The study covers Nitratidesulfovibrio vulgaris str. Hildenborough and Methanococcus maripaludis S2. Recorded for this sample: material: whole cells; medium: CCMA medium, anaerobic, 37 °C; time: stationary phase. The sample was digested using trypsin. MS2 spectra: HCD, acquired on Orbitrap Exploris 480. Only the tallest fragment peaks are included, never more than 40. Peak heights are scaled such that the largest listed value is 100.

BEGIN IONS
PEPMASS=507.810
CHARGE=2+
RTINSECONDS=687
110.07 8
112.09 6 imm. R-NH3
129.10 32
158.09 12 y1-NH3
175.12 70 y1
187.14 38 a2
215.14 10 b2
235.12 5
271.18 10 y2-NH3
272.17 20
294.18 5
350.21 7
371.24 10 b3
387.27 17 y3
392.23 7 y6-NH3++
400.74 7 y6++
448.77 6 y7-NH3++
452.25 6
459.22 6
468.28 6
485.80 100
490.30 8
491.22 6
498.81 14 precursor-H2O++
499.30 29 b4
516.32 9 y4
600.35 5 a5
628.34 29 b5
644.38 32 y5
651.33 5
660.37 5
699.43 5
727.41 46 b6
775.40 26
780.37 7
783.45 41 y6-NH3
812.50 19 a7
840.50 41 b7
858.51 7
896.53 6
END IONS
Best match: TLRQEVIR
Confidence: 99%
Modifications: none; Formula: C43H79N15O13; Calculated mass: 1013.5982 Da; Intensity explained: 63%; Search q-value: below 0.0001; Source protein: Acetyl-coenzyme A carboxylase carboxyl transferase subunits beta/alpha (DVU_2225, Q729X2); Location: 308-315; Protein's organism: Nitratidesulfovibrio vulgaris; Neutral mass: 1013.605 Da; Residues whose order the peaks leave open: T1-L2